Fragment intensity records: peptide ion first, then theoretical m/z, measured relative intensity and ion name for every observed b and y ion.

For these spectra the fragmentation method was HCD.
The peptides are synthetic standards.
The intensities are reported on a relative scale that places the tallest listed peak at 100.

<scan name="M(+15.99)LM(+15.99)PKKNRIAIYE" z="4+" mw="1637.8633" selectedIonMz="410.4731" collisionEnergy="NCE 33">
<peaks>
<ion mz="148.06" int="100" ion="y1"/>
<ion mz="261.13" int="22" ion="b2"/>
<ion mz="311.12" int="13" ion="y2"/>
<ion mz="378.89" int="3" ion="y9³⁺"/>
<ion mz="405.89" int="9" ion="b10³⁺"/>
<ion mz="408.16" int="10" ion="b3"/>
<ion mz="411.24" int="2" ion="y10³⁺"/>
<ion mz="443.59" int="4" ion="b11³⁺"/>
<ion mz="516.28" int="4" ion="b8²⁺"/>
<ion mz="567.84" int="14" ion="y9²⁺"/>
<ion mz="572.82" int="7" ion="b9²⁺"/>
<ion mz="608.33" int="78" ion="y5"/>
<ion mz="608.34" int="78" ion="b10²⁺"/>
<ion mz="616.36" int="2" ion="y10²⁺"/>
<ion mz="664.88" int="30" ion="b11²⁺"/>
<ion mz="1215.67" int="2" ion="b10"/>
</peaks>
</scan>

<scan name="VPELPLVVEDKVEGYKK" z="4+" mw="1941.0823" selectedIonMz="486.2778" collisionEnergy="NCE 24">
<peaks>
<ion mz="147.11" int="1" ion="y1"/>
<ion mz="197.13" int="2" ion="b2"/>
<ion mz="248.15" int="1" ion="y4²⁺"/>
<ion mz="275.21" int="1" ion="y2"/>
<ion mz="312.67" int="1" ion="y5²⁺"/>
<ion mz="326.17" int="1" ion="b3"/>
<ion mz="362.21" int="1" ion="y6²⁺"/>
<ion mz="365.86" int="1" ion="y9³⁺"/>
<ion mz="398.88" int="28" ion="y10³⁺"/>
<ion mz="426.25" int="1" ion="y7²⁺"/>
<ion mz="431.91" int="10" ion="y11³⁺"/>
<ion mz="439.26" int="8" ion="b4"/>
<ion mz="483.77" int="9" ion="y8²⁺"/>
<ion mz="495.29" int="2" ion="y4"/>
<ion mz="501.95" int="5" ion="y13³⁺"/>
<ion mz="536.31" int="13" ion="b5"/>
<ion mz="539.65" int="1" ion="y14³⁺"/>
<ion mz="548.29" int="38" ion="y9²⁺"/>
<ion mz="582.66" int="1" ion="y15³⁺"/>
<ion mz="597.82" int="100" ion="y10²⁺"/>
<ion mz="599.33" int="3" ion="b16³⁺"/>
<ion mz="615.01" int="26" ion="y16³⁺"/>
<ion mz="624.34" int="1" ion="y5"/>
<ion mz="647.36" int="30" ion="y11²⁺"/>
<ion mz="649.39" int="44" ion="b6"/>
<ion mz="703.90" int="1" ion="y12²⁺"/>
<ion mz="723.40" int="1" ion="y6"/>
<ion mz="724.41" int="1" ion="b13²⁺"/>
<ion mz="748.46" int="15" ion="b7"/>
<ion mz="752.42" int="3" ion="y13²⁺"/>
<ion mz="752.92" int="2" ion="b14²⁺"/>
<ion mz="808.97" int="1" ion="y14²⁺"/>
<ion mz="847.53" int="1" ion="b8"/>
<ion mz="851.50" int="1" ion="y7"/>
<ion mz="966.53" int="1" ion="y8"/>
<ion mz="1095.57" int="1" ion="y9"/>
</peaks>
</scan>

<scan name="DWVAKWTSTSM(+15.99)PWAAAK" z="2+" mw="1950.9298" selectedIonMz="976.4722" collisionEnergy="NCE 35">
<peaks>
<ion mz="147.11" int="10" ion="y1"/>
<ion mz="218.15" int="10" ion="y2"/>
<ion mz="289.19" int="13" ion="y3"/>
<ion mz="302.11" int="100" ion="b2"/>
<ion mz="360.22" int="14" ion="y4"/>
<ion mz="401.18" int="45" ion="b3"/>
<ion mz="472.22" int="14" ion="b4"/>
<ion mz="546.30" int="2" ion="y5"/>
<ion mz="600.31" int="3" ion="b5"/>
<ion mz="643.36" int="33" ion="y6"/>
<ion mz="740.87" int="2" ion="y13²⁺"/>
<ion mz="776.38" int="3" ion="y14²⁺"/>
<ion mz="786.39" int="10" ion="b6"/>
<ion mz="825.92" int="1" ion="y15²⁺"/>
<ion mz="832.38" int="1" ion="b14²⁺"/>
<ion mz="877.42" int="3" ion="y8"/>
<ion mz="887.44" int="4" ion="b7"/>
<ion mz="974.47" int="1" ion="b8"/>
<ion mz="978.47" int="2" ion="y9"/>
<ion mz="1065.50" int="5" ion="y10"/>
<ion mz="1075.52" int="1" ion="b9"/>
<ion mz="1162.55" int="1" ion="b10"/>
<ion mz="1166.55" int="7" ion="y11"/>
<ion mz="1309.59" int="1" ion="b11"/>
<ion mz="1352.63" int="5" ion="y12"/>
<ion mz="1480.73" int="1" ion="y13"/>
</peaks>
</scan>

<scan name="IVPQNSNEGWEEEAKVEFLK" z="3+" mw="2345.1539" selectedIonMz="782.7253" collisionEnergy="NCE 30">
<peaks>
<ion mz="147.11" int="60" ion="y1"/>
<ion mz="213.16" int="55" ion="b2"/>
<ion mz="260.20" int="24" ion="y2"/>
<ion mz="407.27" int="26" ion="y3"/>
<ion mz="417.76" int="10" ion="y7²⁺"/>
<ion mz="482.28" int="8" ion="y8²⁺"/>
<ion mz="536.31" int="23" ion="y4"/>
<ion mz="546.80" int="14" ion="y9²⁺"/>
<ion mz="611.32" int="20" ion="y10²⁺"/>
<ion mz="635.38" int="25" ion="y5"/>
<ion mz="704.36" int="10" ion="y11²⁺"/>
<ion mz="732.87" int="25" ion="y12²⁺"/>
<ion mz="763.47" int="18" ion="y6"/>
<ion mz="797.39" int="10" ion="y13²⁺"/>
<ion mz="834.51" int="24" ion="y7"/>
<ion mz="854.41" int="18" ion="y14²⁺"/>
<ion mz="897.93" int="28" ion="y15²⁺"/>
<ion mz="954.95" int="97" ion="y16²⁺"/>
<ion mz="963.55" int="18" ion="y8"/>
<ion mz="1018.98" int="25" ion="y17²⁺"/>
<ion mz="1067.51" int="100" ion="y18²⁺"/>
<ion mz="1092.59" int="36" ion="y9"/>
<ion mz="1221.64" int="25" ion="y10"/>
<ion mz="1464.74" int="19" ion="y12"/>
</peaks>
</scan>

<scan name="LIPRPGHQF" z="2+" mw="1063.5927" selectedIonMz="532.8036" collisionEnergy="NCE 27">
<peaks>
<ion mz="166.09" int="14" ion="y1"/>
<ion mz="227.18" int="16" ion="b2"/>
<ion mz="294.14" int="5" ion="y2"/>
<ion mz="371.19" int="3" ion="y6²⁺"/>
<ion mz="419.72" int="84" ion="y7²⁺"/>
<ion mz="450.26" int="10" ion="b8²⁺"/>
<ion mz="476.26" int="4" ion="y8²⁺"/>
<ion mz="480.33" int="3" ion="b4"/>
<ion mz="585.28" int="6" ion="y5"/>
<ion mz="741.38" int="2" ion="y6"/>
<ion mz="771.46" int="12" ion="b7"/>
<ion mz="838.43" int="100" ion="y7"/>
</peaks>
</scan>

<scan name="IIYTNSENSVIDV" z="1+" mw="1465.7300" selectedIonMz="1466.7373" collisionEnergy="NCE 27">
<peaks>
<ion mz="227.18" int="13" ion="b2"/>
<ion mz="390.24" int="15" ion="b3"/>
<ion mz="491.29" int="16" ion="b4"/>
<ion mz="605.33" int="19" ion="b5"/>
<ion mz="692.36" int="20" ion="b6"/>
<ion mz="821.40" int="44" ion="b7"/>
<ion mz="935.45" int="49" ion="b8"/>
<ion mz="1022.48" int="100" ion="b9"/>
<ion mz="1121.55" int="43" ion="b10"/>
<ion mz="1234.63" int="28" ion="b11"/>
</peaks>
</scan>